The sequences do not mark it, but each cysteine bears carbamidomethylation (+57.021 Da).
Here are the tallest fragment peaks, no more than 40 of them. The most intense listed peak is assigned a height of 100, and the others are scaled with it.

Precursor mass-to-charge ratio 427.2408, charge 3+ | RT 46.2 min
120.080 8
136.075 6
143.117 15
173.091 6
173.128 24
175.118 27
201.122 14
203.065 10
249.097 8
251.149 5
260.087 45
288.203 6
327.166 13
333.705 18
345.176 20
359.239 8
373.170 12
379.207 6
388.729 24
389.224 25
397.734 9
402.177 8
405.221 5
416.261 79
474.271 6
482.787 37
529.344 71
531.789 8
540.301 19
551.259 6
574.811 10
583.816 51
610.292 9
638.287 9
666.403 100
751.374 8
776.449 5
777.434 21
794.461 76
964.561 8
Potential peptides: {"ISDGIQHLGALR": 0.99}
Modified residues: none
Formula: C55H94N18O17
Mass error: -3.0 ppm
Protein match: Sodium- and chloride-dependent GABA transporter 2 (SLC6A13, Q9NSD5)
Residues: 194-205
Species: Homo sapiens
Measured neutral mass: 1278.701 Da
Order not shown by the fragments: none
Assignments: 175.118 y1, 288.203 y2, 359.239 y3, 416.261 y4, 529.344 y5, 666.403 y6, 333.705 y6++, 794.461 y7, 397.734 y7++, 964.561 y9, 482.787 y9++, 540.301 y10++, 583.816 y11++, 201.122 b2, 373.170 b4, 751.374 b7, 777.434 y7-NH3, 389.224 y7-NH3++, 474.271 y9-NH3++, 531.789 y10-NH3++, 574.811 y11-H2O++, 173.128 a2, 345.176 a4, 203.065 internal SD, 251.149 internal HL, 260.087 internal SDG, 379.207 internal IQH

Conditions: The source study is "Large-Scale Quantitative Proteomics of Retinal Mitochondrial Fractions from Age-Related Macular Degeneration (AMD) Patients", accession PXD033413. The sample material stems from Homo sapiens. Sample conditions: material: retinal pigment epithelium, organelle-enriched fraction; clinical group: no AMD (Minnesota Grading System stage 1). enzyme=trypsin. The spectra were recorded on Orbitrap Fusion Lumos.